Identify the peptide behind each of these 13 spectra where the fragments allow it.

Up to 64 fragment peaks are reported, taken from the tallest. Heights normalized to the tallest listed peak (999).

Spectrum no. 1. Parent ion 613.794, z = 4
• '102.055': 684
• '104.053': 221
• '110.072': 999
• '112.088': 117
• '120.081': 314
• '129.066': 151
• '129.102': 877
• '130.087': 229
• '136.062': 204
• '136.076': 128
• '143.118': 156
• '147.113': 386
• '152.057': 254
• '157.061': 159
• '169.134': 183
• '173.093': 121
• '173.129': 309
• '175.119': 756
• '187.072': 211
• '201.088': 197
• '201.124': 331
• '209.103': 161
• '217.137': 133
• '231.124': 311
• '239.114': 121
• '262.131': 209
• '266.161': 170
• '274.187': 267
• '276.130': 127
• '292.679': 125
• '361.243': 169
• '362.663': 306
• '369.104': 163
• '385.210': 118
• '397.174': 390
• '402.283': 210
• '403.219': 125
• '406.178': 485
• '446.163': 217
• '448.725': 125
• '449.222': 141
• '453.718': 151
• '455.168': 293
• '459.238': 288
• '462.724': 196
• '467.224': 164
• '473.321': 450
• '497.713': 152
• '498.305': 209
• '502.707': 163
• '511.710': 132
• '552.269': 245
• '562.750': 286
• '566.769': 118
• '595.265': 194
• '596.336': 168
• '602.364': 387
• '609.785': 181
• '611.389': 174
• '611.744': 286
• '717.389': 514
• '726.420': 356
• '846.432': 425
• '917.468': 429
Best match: RMTS[Phospho]HESIMSLSNGLDIHTLK picked at isotope +2 (tentative); alternatively RMT[Phospho]SHESIMSLSNGLDIHTLK picked at isotope +2 (doubtful); alternatively RMT[Phospho]SHESIMSLSN[Deamidated]GLDIHTLK picked at isotope +1 (doubtful); alternatively RMTSHES[Phospho]IMSLSNGLDIHTLK picked at isotope +2 (doubtful)
Fragment assignments, assuming the first: 147.113 [y1 +K]; 361.243 [y3 +TL]; 498.305 [y4 +H]; 611.389 [y5 +I]; 726.420 [y6 +D]; 455.168 [b7 2+]; 511.710 [b8 2+ +I]; 129.102 [y1-H2O]; 130.087 [y1-NH3]; 362.663 [b6-H3PO4 2+]; 406.178 [b7-H3PO4 2+]; 446.163 [b7-H2O 2+]; 462.724 [b8-H3PO4 2+]; 502.707 [b8-H2O 2+]; 611.744 [b10-H2O 2+]; 467.224 [int. HESI]; 102.055 [E immonium]; 104.053 [M immonium]; 110.072 [H immonium]; 112.088 [R-NH3 immonium]

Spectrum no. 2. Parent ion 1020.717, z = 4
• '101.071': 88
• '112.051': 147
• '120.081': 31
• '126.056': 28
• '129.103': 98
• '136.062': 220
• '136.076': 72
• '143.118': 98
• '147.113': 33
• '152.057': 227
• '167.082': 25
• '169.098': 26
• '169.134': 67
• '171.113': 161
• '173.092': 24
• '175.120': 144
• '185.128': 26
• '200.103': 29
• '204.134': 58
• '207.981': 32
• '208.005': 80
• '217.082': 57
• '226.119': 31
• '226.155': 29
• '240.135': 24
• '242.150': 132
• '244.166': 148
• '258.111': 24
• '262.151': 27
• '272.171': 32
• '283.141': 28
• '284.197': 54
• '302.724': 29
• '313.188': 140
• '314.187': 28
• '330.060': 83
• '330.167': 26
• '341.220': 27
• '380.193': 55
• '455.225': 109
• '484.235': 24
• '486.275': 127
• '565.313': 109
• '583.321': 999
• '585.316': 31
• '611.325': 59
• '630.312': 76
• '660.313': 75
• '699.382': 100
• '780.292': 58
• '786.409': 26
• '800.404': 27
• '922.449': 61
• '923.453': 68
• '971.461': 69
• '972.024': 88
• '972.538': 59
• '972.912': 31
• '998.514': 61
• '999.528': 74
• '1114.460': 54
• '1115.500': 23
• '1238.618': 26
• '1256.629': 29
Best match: AVLQSNSEQSATLDTATLDTSNASNDQQNQS[Phospho]PVPPGQGK picked at isotope +1 (tentative)
Fragment assignments: 147.113 [y1 +K]; 204.134 [y2 +G]; 583.321 [y6]; 171.113 [b2 +AV]; 284.197 [b3 +L]; 129.103 [y1-H2O]; 143.118 [a2]; 283.141 [int. PGQ]; 330.167 [int. TLD]; 341.220 [int. VLQ]; 380.193 [int. PPGQ]; 101.071 [Q immonium]

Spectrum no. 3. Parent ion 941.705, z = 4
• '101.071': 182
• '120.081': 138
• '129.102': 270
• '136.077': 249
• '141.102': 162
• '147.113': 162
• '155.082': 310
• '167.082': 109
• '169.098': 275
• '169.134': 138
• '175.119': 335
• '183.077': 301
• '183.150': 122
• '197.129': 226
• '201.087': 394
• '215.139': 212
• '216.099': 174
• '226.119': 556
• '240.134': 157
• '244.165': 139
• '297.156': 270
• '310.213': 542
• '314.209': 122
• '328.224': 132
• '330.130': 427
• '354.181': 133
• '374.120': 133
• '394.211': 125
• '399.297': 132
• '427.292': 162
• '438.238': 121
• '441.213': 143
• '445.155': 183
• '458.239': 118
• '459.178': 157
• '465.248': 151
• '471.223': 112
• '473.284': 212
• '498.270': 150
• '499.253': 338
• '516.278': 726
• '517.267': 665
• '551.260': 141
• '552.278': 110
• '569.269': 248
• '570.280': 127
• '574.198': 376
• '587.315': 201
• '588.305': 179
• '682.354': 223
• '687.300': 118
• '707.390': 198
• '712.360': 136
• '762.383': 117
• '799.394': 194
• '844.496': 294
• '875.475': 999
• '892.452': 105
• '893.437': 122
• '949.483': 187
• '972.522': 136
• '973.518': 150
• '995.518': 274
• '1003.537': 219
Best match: TGSGS[Phospho]VSANASIAPGAAGSQIPGAPAASNTQQPASFGQLR picked at isotope +2 (doubtful); alternatively TGS[Phospho]GSVSANASIAPGAAGSQIPGAPAASNTQQPASFGQLR picked at isotope +2 (doubtful); alternatively TGSGSVS[Phospho]ANASIAPGAAGSQIPGAPAASNTQQPASFGQLR picked at isotope +2 (doubtful); alternatively TGSGSVSANAS[Phospho]IAPGAAGSQIPGAPAASNTQQPASFGQLR picked at isotope +2 (doubtful)
The peaks do not settle the modification site.
Fragment assignments, assuming the first: 175.119 [y1 +R]; 473.284 [y4 +GQL]; 707.390 [y6 +SF]; 875.475 [y8 +PA]; 438.238 [y8 2+]; 1003.537 [y9 +Q]; 949.483 [y19 2+]; 892.452 [y18-NH3 2+]; 471.223 [b6-H3PO4]; 101.071 [Q immonium]; 120.081 [F immonium]

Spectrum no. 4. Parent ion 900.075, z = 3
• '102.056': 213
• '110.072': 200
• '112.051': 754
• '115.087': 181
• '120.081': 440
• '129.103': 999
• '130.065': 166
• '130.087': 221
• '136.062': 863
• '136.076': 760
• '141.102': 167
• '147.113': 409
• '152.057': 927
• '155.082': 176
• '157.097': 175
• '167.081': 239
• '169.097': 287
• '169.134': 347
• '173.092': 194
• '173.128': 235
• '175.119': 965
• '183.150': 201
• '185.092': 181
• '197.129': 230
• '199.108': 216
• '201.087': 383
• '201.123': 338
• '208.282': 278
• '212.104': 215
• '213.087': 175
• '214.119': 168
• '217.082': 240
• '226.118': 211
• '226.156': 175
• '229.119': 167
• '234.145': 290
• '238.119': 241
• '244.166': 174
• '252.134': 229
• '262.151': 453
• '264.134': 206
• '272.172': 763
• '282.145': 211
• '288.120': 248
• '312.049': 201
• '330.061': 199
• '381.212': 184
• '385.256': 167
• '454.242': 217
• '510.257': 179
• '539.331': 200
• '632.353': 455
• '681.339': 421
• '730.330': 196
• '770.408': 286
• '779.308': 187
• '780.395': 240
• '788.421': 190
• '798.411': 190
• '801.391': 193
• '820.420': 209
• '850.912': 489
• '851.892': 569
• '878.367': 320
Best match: RES[Phospho]VSASVPPSAGPDSADSPNVEFSK picked at isotope +1 (tentative); alternatively RESVS[Phospho]ASVPPSAGPDSADSPNVEFSK picked at isotope +1 (doubtful); alternatively RESVSAS[Phospho]VPPSAGPDSADSPNVEFSK picked at isotope +1 (doubtful)
The peaks do not settle the modification site.
Fragment assignments, assuming the first: 147.113 [y1 +K]; 234.145 [y2 +S]; 381.212 [y3 +F]; 510.257 [y4 +E]; 820.420 [y7 +PNV]; 129.103 [y1-H2O]; 130.087 [y1-NH3]; 454.242 [b4-H3PO4]; 779.308 [b7-H2O]; 798.411 [b8-H3PO4]; 102.056 [E immonium]; 120.081 [F immonium]

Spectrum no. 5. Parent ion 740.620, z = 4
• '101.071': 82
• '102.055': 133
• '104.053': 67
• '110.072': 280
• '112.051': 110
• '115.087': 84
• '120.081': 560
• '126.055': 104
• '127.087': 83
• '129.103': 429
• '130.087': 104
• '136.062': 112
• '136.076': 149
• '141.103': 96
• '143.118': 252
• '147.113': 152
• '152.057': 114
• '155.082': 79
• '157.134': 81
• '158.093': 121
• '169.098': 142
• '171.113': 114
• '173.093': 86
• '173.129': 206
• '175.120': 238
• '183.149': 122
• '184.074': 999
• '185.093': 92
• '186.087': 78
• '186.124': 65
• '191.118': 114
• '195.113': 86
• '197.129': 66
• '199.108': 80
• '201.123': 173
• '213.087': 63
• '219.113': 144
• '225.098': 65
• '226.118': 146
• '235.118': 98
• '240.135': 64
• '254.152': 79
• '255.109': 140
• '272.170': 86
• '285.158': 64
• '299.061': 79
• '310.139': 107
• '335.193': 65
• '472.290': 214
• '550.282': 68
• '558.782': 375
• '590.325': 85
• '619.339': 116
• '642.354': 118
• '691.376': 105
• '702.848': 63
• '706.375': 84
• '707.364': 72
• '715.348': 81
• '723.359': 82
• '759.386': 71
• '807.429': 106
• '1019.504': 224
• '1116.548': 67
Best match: NASGSLSELVT[Phospho]PHEILLPPDTSGVQSTK picked at isotope +2 (tentative); alternatively NASGSLS[Phospho]ELVTPHEILLPPDTSGVQSTK picked at isotope +2 (doubtful); alternatively NAS[Phospho]GSLSELVTPHEILLPPDTSGVQSTK picked at isotope +2 (doubtful); alternatively NASGS[Phospho]LSELVTPHEILLPPDTSGVQSTK picked at isotope +2 (doubtful)
The peaks do not settle the modification site.
Fragment assignments, assuming the first: 147.113 [y1 +K]; 335.193 [y3 +ST]; 619.339 [y6 +GVQ]; 706.375 [y7 +S]; 807.429 [y8 +T]; 1019.504 [y10 +PD]; 1116.548 [y11 +P]; 558.782 [y11 2+]; 186.087 [b2 +NA]; 129.103 [y1-H2O]; 130.087 [y1-NH3]; 255.109 [b3-H2O]; 702.848 [b14-H3PO4 2+]; 759.386 [b15-H3PO4 2+]; 158.093 [a2]; 285.158 [int. GVQ]; 310.139 [int. PPD]; 101.071 [Q immonium]; 102.055 [E immonium]; 110.072 [H immonium]

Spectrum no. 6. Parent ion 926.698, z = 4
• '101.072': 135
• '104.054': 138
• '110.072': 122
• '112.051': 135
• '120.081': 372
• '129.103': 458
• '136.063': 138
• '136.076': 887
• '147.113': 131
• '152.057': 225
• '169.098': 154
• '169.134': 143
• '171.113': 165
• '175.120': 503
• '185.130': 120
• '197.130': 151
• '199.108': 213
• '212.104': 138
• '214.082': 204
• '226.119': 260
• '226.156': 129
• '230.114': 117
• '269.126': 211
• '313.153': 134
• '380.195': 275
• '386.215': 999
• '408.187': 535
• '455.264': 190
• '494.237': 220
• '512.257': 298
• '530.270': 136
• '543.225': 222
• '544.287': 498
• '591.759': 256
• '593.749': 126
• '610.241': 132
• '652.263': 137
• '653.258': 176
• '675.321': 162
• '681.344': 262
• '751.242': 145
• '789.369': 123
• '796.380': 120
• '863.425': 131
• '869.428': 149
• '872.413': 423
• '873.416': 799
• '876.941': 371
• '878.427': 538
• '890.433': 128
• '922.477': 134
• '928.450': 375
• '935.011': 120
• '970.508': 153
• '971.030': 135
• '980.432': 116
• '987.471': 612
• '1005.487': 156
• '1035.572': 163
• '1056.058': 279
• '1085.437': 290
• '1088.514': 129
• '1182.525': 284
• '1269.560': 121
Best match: KPQTPQGGAGLPGRPVQQAAGGGYGGGATPTNYGS[Phospho]PGGR picked at isotope +2 (fairly confident)
Fragment assignments: 175.120 [y1 +R]; 386.215 [y4 +PGG]; 610.241 [y6 +GS[Phospho]]; 1085.437 [y10]; 543.225 [y10 2+]; 593.749 [y11 2+ +T]; 226.156 [b2 +KP]; 455.264 [b4 +QT]; 922.477 [b10]; 1035.572 [b11 +L]; 935.011 [b19 2+]; 1056.058 [b23 2+]; 512.257 [y6-H3PO4]; 675.321 [y7-H3PO4]; 789.369 [y8-H3PO4]; 987.471 [y10-H3PO4]; 494.237 [y10-H3PO4 2+]; 1088.514 [y11-H3PO4]; 169.098 [b3-NH3 2+]; 212.104 [int. PGG]; 230.114 [int. GAT]; 313.153 [int. PTN]; 101.072 [Q immonium]; 136.076 [Y immonium]

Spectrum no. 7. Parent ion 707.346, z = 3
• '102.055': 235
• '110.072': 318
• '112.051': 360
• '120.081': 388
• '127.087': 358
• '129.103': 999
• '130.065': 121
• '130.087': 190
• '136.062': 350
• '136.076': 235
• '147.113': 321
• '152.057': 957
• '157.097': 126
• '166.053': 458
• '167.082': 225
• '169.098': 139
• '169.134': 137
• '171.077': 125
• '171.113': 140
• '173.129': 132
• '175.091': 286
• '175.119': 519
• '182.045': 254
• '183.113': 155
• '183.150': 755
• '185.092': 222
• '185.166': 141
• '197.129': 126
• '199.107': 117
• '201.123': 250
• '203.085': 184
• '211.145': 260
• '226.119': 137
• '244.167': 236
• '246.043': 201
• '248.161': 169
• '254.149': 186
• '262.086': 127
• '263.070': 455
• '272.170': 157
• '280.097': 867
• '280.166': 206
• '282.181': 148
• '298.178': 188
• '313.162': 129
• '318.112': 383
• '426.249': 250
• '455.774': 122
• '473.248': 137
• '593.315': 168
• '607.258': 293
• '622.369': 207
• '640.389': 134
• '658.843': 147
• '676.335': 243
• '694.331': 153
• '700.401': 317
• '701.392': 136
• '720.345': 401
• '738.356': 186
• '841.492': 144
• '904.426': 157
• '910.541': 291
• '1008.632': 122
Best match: AMDIGGNTAS[Phospho]PIPLAAVNTPK picked at isotope +2 (tentative); alternatively AMDIGGN[Deamidated]T[Phospho]ASPIPLAAVNTPK picked at isotope +1 (doubtful)
Fragment assignments, assuming the first: 147.113 [y1 +K]; 244.167 [y2 +P]; 700.401 [y7]; 910.541 [y9 +PL]; 455.774 [y9 2+]; 203.085 [b2 +AM]; 318.112 [b3 +D]; 129.103 [y1-H2O]; 130.087 [y1-NH3]; 175.091 [a2]

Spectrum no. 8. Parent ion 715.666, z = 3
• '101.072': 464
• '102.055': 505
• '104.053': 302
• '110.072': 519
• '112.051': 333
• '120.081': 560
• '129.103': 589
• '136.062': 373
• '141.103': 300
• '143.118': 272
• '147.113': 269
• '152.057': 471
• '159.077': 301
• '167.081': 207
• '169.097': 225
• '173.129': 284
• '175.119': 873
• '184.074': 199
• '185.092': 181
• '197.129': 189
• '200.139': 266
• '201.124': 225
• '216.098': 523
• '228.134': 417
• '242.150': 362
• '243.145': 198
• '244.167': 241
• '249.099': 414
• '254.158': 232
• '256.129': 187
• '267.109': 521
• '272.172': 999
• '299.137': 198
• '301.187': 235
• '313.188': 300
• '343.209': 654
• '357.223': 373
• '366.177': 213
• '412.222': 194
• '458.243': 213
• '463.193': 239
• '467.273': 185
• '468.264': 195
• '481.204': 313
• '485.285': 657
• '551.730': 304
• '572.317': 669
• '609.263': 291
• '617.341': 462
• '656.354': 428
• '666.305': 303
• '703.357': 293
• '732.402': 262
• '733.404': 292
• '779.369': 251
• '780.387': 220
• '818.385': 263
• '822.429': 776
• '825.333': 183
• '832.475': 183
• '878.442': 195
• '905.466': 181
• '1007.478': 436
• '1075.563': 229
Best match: LQAAHEEVELQASEPTS[Phospho]PK picked at isotope +1 (leaning); alternatively LQAAHEEVELQASEPT[Phospho]SPK picked at isotope +1 (doubtful)
The peaks do not settle the modification site.
Fragment assignments, assuming the first: 147.113 [y1 +K]; 244.167 [y2 +P]; 609.263 [y5 +PTS[Phospho]]; 825.333 [y7 +SE]; 242.150 [b2 +LQ]; 313.188 [b3 +A]; 779.369 [b7]; 878.442 [b8 +V]; 1007.478 [b9 +E]; 129.103 [y1-H2O]; 101.072 [Q immonium]; 102.055 [E immonium]; 110.072 [H immonium]

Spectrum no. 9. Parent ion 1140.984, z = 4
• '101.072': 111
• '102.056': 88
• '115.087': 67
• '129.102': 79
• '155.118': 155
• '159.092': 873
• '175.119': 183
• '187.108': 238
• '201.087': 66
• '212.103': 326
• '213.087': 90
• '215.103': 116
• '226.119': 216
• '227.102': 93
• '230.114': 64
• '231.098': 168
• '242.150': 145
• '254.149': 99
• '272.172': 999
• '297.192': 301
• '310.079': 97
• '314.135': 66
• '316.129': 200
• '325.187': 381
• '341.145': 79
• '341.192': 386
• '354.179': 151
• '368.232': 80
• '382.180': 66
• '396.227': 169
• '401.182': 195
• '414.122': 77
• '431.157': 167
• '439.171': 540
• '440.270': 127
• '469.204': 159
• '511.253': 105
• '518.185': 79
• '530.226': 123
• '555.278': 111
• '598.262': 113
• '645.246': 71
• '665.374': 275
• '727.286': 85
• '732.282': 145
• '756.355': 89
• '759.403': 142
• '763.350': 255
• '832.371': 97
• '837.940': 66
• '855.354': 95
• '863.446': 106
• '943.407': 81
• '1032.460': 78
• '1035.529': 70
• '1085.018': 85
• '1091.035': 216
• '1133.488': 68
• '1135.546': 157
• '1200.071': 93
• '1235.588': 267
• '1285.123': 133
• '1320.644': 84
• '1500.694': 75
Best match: DVWEDSPESLQLQTEVSTPQQDEEQTEEATAES[Phospho]PQVS[Phospho]PR picked at isotope +1 (leaning)
Fragment assignments: 175.119 [y1 +R]; 272.172 [y2 +P]; 439.171 [y3 +S[Phospho]]; 763.350 [y6 +PQV]; 382.180 [y6 2+]; 215.103 [b2 +DV]; 401.182 [b3 +W]; 530.226 [b4 +E]; 645.246 [b5 +D]; 732.282 [b6 +S]; 341.192 [y3-H3PO4]; 665.374 [y6-H3PO4]; 832.371 [y7-H3PO4]; 1032.460 [y9-H3PO4]; 187.108 [a2]; 201.087 [int. EA]; 212.103 [int. QT-H2O]; 213.087 [int. TE-H2O]; 226.119 [int. PQ]; 227.102 [int. PE]; 230.114 [int. QT]; 231.098 [int. TE]; 242.150 [int. LQ]; 314.135 [int. SPE]; 316.129 [int. WE]; 325.187 [int. PQV]; 354.179 [int. PQQ]; 431.157 [int. WED]; 469.204 [int. PQQD]; 518.185 [int. WEDS]; 555.278 [int. PESLQ]; 727.286 [int. PQQDEE]; 101.072 [Q immonium]; 102.056 [E immonium]; 159.092 [W immonium]

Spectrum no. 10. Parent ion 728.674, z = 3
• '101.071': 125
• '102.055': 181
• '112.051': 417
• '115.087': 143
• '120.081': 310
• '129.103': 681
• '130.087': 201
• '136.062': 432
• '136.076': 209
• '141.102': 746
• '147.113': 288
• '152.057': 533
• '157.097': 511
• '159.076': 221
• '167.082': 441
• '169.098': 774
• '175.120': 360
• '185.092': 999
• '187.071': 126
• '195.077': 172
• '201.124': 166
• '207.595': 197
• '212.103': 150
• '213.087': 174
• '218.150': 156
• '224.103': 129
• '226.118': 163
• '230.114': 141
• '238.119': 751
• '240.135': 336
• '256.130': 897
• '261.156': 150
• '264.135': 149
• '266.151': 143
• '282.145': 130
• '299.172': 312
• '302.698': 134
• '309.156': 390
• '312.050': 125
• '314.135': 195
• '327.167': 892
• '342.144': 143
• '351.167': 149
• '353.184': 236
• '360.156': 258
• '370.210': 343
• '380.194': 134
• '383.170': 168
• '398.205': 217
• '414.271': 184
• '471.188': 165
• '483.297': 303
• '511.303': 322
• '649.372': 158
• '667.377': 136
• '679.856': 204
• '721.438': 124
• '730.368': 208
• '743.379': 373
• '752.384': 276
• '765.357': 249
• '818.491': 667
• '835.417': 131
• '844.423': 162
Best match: APSAAPSPAASS[Phospho]TSLRDQFNK picked at isotope +1 (doubtful); alternatively APSAAPSPAAS[Phospho]STSLRDQFNK picked at isotope +1 (doubtful); alternatively APSAAPSPAASSTS[Phospho]LRDQFNK picked at isotope +1 (doubtful); alternatively APSAAPSPAASST[Phospho]SLRDQFNK picked at isotope +1 (doubtful)
The peaks do not settle the modification site.
Fragment assignments, assuming the first: 147.113 [y1 +K]; 261.156 [y2 +N]; 169.098 [b2 +AP]; 256.130 [b3 +S]; 327.167 [b4 +A]; 398.205 [b5 +A]; 129.103 [y1-H2O]; 130.087 [y1-NH3]; 752.384 [y14-H3PO4 2+]; 844.423 [y16-H3PO4 2+]; 238.119 [b3-H2O]; 309.156 [b4-H2O]; 380.194 [b5-H2O]; 141.102 [a2]; 299.172 [a4]; 370.210 [a5]; 212.103 [int. SAA-H2O]; 230.114 [int. SAA]; 240.135 [int. AAP]; 264.135 [int. PSP-H2O]; 282.145 [int. PSP]; 353.184 [int. APSP]; 101.071 [Q immonium]; 120.081 [F immonium]

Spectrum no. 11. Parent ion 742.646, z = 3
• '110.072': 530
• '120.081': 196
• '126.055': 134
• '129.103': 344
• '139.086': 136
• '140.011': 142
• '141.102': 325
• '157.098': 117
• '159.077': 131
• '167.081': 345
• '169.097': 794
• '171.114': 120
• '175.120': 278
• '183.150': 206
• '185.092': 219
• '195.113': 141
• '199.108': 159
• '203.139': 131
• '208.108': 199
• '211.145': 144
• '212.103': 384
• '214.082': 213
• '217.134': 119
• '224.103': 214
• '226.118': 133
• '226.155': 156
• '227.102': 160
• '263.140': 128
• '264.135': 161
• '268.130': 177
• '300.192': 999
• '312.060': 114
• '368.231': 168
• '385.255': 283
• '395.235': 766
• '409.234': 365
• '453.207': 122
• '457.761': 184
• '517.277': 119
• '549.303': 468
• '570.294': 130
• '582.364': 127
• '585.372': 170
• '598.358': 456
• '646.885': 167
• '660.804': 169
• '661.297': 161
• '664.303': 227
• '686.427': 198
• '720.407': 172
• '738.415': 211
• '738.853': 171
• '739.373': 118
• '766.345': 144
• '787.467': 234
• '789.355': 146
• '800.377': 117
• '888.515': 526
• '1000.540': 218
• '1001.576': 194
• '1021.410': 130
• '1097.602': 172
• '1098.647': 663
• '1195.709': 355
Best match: SGS[Phospho]PTGGAPNPFSDHNEGHPAL (tentative); alternatively S[Phospho]GSPTGGAPNPFSDHNEGHPAL (doubtful)
The peaks do not settle the modification site.
Fragment assignments, assuming the first: 203.139 [y2 +AL]; 300.192 [y3 +P]; 660.804 [y12 2+]; 766.345 [y14 2+ +PN]; 312.060 [b3 +SGS[Phospho]]; 214.082 [b3-H3PO4]; 110.072 [H immonium]; 120.081 [F immonium]

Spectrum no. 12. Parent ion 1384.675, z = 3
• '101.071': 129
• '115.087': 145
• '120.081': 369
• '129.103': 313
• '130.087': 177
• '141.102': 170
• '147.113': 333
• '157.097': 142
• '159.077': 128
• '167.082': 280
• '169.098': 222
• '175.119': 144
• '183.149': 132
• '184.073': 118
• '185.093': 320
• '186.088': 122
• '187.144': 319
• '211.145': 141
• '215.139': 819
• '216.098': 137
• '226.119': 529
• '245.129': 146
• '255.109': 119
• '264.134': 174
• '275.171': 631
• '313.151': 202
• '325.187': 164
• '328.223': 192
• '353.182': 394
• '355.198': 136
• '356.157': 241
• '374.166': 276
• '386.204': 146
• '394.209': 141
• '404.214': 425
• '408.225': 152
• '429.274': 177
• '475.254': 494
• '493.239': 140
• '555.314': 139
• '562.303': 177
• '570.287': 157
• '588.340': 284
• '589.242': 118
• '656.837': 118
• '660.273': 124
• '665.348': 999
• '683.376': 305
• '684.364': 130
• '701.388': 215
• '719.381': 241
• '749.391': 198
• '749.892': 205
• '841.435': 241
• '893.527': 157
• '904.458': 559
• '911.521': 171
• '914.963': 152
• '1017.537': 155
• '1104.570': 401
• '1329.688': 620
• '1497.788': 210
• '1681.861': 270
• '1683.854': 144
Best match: TLITGSQPLPS[Phospho]PLNASFNQGSMFPSPAPQSLGQMLAEGAK picked at isotope +2 (tentative); alternatively TLITGSQPLPSPLNAS[Phospho]FNQGSMFPSPAPQSLGQMLAEGAK picked at isotope +2 (doubtful); alternatively TLITGSQPLPSPLNASFNQGS[Phospho]MFPSPAPQSLGQMLAEGAK picked at isotope +2 (doubtful)
The peaks do not settle the modification site.
Fragment assignments, assuming the first: 147.113 [y1 +K]; 275.171 [y3 +GA]; 404.214 [y4 +E]; 475.254 [y5 +A]; 588.340 [y6 +L]; 719.381 [y7 +M]; 904.458 [y9 +GQ]; 1017.537 [y10 +L]; 1104.570 [y11 +S]; 1329.688 [y13 +PQ]; 665.348 [y13 2+]; 1497.788 [y15 +PA]; 749.391 [y15 2+]; 1681.861 [y17 +PS]; 841.435 [y17 2+]; 914.963 [y18 2+ +F]; 215.139 [b2 +TL]; 328.223 [b3 +I]; 429.274 [b4 +T]; 701.388 [b7 +GSQ]; 911.521 [b9 +PL]; 129.103 [y1-H2O]; 130.087 [y1-NH3]; 386.204 [y4-H2O]; 656.837 [y13-NH3 2+]; 555.314 [b6-H2O]; 683.376 [b7-H2O]; 684.364 [b7-NH3]; 187.144 [a2]; 141.102 [int. PA-CO]; 157.097 [int. PS-CO]; 159.077 [int. TG]; 167.082 [int. PS-H2O]; 169.098 [int. PA]; 183.149 [int. PL-CO]; 185.093 [int. PS]; 186.088 [int. NA]; 211.145 [int. PL]; 216.098 [int. SQ]; 226.119 [int. QP]; 245.129 [int. FP]; 313.151 [int. SQP]; 325.187 [int. PLN]; 353.182 [int. PSPA]; 374.166 [int. TGSQ]; 394.209 [int. PAPQ]; 589.242 [int. PS[Phospho]PLN]; 660.273 [int. PS[Phospho]PLNA]; 101.071 [Q immonium]; 120.081 [F immonium]; 749.892 [y15 2+ 13C]

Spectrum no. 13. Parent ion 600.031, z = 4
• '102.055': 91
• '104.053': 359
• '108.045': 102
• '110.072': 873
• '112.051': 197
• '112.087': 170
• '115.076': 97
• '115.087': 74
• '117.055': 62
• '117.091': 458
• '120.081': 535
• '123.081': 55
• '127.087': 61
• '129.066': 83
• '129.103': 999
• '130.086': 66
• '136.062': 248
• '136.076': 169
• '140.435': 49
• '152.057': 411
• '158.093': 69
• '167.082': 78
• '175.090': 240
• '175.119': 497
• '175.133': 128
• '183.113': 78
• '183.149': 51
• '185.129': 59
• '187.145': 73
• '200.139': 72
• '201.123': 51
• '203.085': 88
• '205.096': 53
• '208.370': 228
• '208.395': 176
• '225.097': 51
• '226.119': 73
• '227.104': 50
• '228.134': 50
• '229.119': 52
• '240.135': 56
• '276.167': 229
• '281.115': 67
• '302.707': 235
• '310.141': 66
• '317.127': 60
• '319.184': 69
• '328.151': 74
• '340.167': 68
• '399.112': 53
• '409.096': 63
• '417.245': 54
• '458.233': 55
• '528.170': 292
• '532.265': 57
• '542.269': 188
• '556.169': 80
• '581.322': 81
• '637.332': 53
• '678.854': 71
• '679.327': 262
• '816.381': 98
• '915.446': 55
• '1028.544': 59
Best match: MANIGRSET[Phospho]PETIVHHHETR picked at isotope +2 (leaning); alternatively MANIGRS[Phospho]ETPETIVHHHETR picked at isotope +2 (doubtful); alternatively MANIGRSETPET[Phospho]IVHHHETR picked at isotope +2 (doubtful)
The peaks do not settle the modification site.
Fragment assignments, assuming the first: 175.119 [y1 +R]; 276.167 [y2 +T]; 542.269 [y4 +HE]; 679.327 [y5 +H]; 340.167 [y5 2+]; 816.381 [y6 +H]; 915.446 [y7 +V]; 458.233 [y7 2+]; 1028.544 [y8 +I]; 203.085 [b2 +MA]; 317.127 [b3 +N]; 158.093 [y1-NH3]; 175.090 [a2]; 310.141 [int. PET-H2O]; 328.151 [int. PET]; 102.055 [E immonium]; 104.053 [M immonium]; 110.072 [H immonium]; 112.087 [R-NH3 immonium]

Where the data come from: The material is from Neurospora crassa. The proteins underwent trypsin digestion. Tandem mass spectra were obtained on Q Exactive.